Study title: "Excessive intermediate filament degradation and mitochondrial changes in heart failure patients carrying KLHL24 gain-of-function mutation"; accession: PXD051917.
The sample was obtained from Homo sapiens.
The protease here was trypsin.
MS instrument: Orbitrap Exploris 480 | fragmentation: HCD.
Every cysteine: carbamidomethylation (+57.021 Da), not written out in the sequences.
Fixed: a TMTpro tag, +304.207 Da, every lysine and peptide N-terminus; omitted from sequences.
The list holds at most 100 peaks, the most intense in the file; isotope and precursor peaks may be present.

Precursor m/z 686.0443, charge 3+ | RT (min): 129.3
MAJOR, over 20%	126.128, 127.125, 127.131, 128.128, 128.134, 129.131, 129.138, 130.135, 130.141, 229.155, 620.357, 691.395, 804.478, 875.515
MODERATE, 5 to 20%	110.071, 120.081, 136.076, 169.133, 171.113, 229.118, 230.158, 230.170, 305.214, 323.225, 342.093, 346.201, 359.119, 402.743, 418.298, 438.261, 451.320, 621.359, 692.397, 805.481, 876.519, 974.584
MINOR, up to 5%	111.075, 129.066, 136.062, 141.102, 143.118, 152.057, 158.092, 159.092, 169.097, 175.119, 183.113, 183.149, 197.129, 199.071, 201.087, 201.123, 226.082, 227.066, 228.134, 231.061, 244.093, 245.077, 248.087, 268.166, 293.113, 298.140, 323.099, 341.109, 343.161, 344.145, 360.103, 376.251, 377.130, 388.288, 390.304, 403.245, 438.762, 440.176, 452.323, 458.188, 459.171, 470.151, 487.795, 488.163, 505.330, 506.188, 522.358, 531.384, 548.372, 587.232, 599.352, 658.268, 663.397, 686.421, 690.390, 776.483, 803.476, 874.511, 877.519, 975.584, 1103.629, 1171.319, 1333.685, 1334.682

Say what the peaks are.
229.155 (y2 +PL), 418.298 (b1 +L), 505.330 (b2 +S), 620.357 (b3 +D), 691.395 (b4 +A), 804.478 (b5 +L), 875.515 (b6 +A), 974.584 (b7 +V), 1103.629 (b8 +E), 1333.685 (b10 +DD), 390.304 (a1), 663.397 (a4), 776.483 (a5), 141.102 (internal AP-CO), 143.118 (internal AV-CO), 169.097 (internal AP), 169.133 (internal PV-CO), 171.113 (internal AV), 197.129 (internal PV), 201.123 (internal VE-CO), 227.066 (internal ED-H2O), 228.134 (internal QV), 229.118 (internal VE), 231.061 (internal DD), 244.093 (internal DQ), 245.077 (internal ED), 268.166 (internal VAP), 342.093 (internal EDD-H2O), 343.161 (internal DQV), 344.145 (internal VED), 359.119 (internal DDQ), 360.103 (internal EDD), 458.188 (internal DDQV), 459.171 (internal VEDD), 488.163 (internal EDDQ), 305.214 (tag ion), 126.128 (reporter ion), 127.125 (reporter ion), 127.131 (reporter ion), 128.128 (reporter ion), 128.134 (reporter ion), 129.131 (reporter ion), 129.138 (reporter ion), 130.135 (reporter ion), 130.141 (reporter ion), 230.158 (y2 13C), 621.359 (b3 13C), 692.397 (b4 13C), 805.481 (b5 13C), 876.519 (b6 13C), 877.519 (b6 13C2), 975.584 (b7 13C), 1334.682 (b10 13C)

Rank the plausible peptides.
LSDALAVEDDQVAPVPL
How sure: near certain